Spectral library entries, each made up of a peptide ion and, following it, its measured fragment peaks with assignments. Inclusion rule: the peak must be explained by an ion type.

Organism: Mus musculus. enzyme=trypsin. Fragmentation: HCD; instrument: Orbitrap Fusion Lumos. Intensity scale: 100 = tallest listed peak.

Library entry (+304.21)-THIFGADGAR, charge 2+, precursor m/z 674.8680
110.071,"10" imm H
120.081,"4" imm F
175.119,"20" y1+
303.178,"100" y3+
305.215,"10" cleaved tag
400.194,"6" y4-H2O+
406.261,"18" b1+
523.786,"5" b7++
543.323,"27" b2+
546.263,"6" y6+
552.293,"10" b8++
628.409,"5" a3+
656.408,"13" b3+
693.330,"15" y7+
803.471,"6" b4+
806.415,"16" y8+
943.472,"17" y9+
1046.559,"18" b7+
Probability correct: 0.99

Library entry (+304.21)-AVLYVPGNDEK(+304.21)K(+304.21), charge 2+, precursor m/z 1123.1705
376.252,"70" b1+
451.322,"24" y1+
475.319,"87" b2+
588.407,"98" b3+
751.471,"92" b4+
850.540,"74" b5+
1395.811,"100" y7+
Probability correct: 0.99